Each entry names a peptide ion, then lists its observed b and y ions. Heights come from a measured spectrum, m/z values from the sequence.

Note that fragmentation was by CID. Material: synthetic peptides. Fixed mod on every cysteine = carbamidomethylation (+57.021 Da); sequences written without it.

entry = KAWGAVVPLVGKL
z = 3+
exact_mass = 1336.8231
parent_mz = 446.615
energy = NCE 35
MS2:
[313.715 100] y6^2
[626.424 38] y6
[712.414 33] b7
[356.711 29] b7^2
[613.346 26] b6
[416.287 7] y4
[317.218 7] y3
[511.313 6] b10^2
[603.872 6] b12^2
[363.250 5] y7^2
[405.237 4] b8^2
[529.371 2] y5
[461.779 2] b9^2
[307.176 2] b6^2
[514.277 1] b5
[539.824 1] b11^2
[922.551 1] b9
[725.492 1] y7
[132.102 1] y1
[260.197 1] y2
[208.647 1] y4^2
[386.219 1] b3
[824.560 1] y8
[1021.619 1] b10
[1078.641 1] b11
[200.139 1] b2
[265.189 1] y5^2
[159.113 1] y3^2
[809.467 1] b8
[222.124 1] b4^2

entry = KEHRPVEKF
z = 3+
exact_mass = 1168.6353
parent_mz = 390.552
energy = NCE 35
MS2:
[521.277 100] y8^2
[456.756 92] y7^2
[502.785 37] b8^2
[438.738 25] b7^2
[166.086 19] y1
[374.217 13] b6^2
[619.345 12] y5
[276.156 7] b4^2
[294.181 7] y2
[310.176 6] y5^2
[258.145 5] b2
[747.426 4] b6
[423.224 3] y3
[876.469 3] b7
[551.305 2] b4
[775.446 1] y6
[324.682 1] b5^2
[395.204 1] b3
[388.227 1] y6^2
[198.106 1] b3^2

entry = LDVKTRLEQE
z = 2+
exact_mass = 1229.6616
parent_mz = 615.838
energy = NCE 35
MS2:
[501.783 100] y8^2
[542.311 24] b9^2
[775.394 24] y6
[955.557 10] b8
[452.248 9] y7^2
[903.489 8] y7
[559.296 7] y9^2
[713.430 5] b6
[276.119 4] y2
[674.347 4] y5
[826.515 4] b7
[1083.616 3] b9
[557.329 3] b5
[478.282 2] b8^2
[1002.558 2] y8
[229.118 2] b2
[456.282 2] b4
[405.162 1] y3
[328.187 1] b3
[518.246 1] y4
[388.201 1] y6^2
[413.761 1] b7^2
[279.168 1] b5^2
[357.219 1] b6^2
[1117.585 1] y9

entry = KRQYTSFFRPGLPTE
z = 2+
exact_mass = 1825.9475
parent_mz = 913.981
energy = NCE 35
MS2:
[849.934 100] y14^2
[840.454 25] b14^2
[613.319 21] y6
[346.161 15] y3
[607.825 13] b9^2
[741.404 13] b12^2
[769.420 8] y7
[684.862 5] b11^2
[285.203 4] b2
[764.405 3] b6
[656.352 3] b10^2
[576.325 3] b4
[677.373 2] b5
[789.931 2] b13^2
[626.322 2] y11^2
[459.245 2] y4
[413.262 2] b3
[516.266 1] y5
[532.282 1] y9^2
[916.489 1] y8
[529.775 1] b8^2
[456.240 1] b7^2
[385.214 1] y7^2

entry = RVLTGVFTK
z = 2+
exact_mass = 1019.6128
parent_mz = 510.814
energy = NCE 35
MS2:
[773.467 100] b7
[626.398 84] b6
[874.515 52] b8
[395.229 31] y3
[248.160 29] y2
[437.761 21] b8^2
[527.330 10] b5
[864.519 7] y8
[652.366 6] y6
[765.451 5] y7
[470.309 5] b4
[369.261 5] b3
[147.113 4] y1
[551.319 4] y5
[494.297 3] y4
[387.237 3] b7^2
[313.703 1] b6^2
[256.177 1] b2
[383.229 1] y7^2
[276.163 1] y5^2

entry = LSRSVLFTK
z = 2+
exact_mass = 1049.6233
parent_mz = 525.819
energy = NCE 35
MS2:
[803.477 100] b7
[904.525 68] b8
[656.409 51] b6
[508.313 35] y4
[248.160 31] y2
[395.229 31] y3
[694.413 20] y6
[543.325 13] b5
[444.257 8] b4
[357.224 6] b3
[469.277 5] y8^2
[425.761 4] y7^2
[452.766 3] b8^2
[402.242 2] b7^2
[937.547 2] y8
[607.381 2] y5
[201.123 2] b2
[850.515 1] y7
[272.166 1] b5^2
[304.194 1] y5^2

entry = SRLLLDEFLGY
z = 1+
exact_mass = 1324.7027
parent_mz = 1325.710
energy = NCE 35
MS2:
[698.420 100] b6
[827.462 17] b7
[1144.636 15] b10
[583.393 7] b5
[1087.615 7] b9
[974.531 5] b8
[470.309 3] b4
[1238.678 1] y10
[1082.577 1] y9
[856.409 1] y7
[628.298 1] y5
[969.493 1] y8
[743.325 1] y6